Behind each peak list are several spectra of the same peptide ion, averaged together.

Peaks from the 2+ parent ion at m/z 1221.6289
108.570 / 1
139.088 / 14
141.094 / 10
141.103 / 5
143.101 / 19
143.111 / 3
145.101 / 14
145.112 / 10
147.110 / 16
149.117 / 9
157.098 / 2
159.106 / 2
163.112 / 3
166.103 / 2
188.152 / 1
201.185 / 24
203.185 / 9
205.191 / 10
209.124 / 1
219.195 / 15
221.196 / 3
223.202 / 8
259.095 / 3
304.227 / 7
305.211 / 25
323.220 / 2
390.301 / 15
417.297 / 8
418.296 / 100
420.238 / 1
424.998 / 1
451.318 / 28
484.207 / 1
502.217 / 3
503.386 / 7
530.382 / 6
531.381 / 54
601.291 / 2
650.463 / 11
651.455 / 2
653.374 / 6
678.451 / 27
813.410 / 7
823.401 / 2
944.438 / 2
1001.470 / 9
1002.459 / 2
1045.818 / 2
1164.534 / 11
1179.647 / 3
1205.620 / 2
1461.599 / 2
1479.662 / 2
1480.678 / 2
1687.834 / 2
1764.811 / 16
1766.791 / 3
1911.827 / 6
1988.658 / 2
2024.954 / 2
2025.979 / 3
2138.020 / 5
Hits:
#1 [+304.2054]-IIFPSTSEVYGMC[+57.0215]SDK[+304.2054]: 99%
PTMs: an iTRAQ 8-plex tag on the N-terminus, carbamidomethylation on C13 and an iTRAQ 8-plex tag on K16
Matched intensity: 59%
Backbone bonds with an ion: 11 of 15
Source protein: Bifunctional polymyxin resistance protein ArnA (arnA, P77398)
Identified fragments: 305.211 whole tag, 390.301 a1+, 418.296 b1+, 451.318 y1+, 502.217 int PSTSE, 503.386 a2+, 531.381 b2+, 601.291 int PSTSEV, 650.463 a3+, 651.455 a3+ isotope, 653.374 y3+, 678.451 b3+, 813.410 y4+, 944.438 y5+, 1001.470 y6+, 1002.459 y6+ isotope, 1164.534 y7+, 1179.647 b8+, 1479.662 y10+, 1480.678 y10+ isotope, 1764.811 y13+, 2024.954 y15+, 2025.979 y15+ isotope

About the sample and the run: Sample organism: Escherichia coli. Peptides were fragmented with HCD.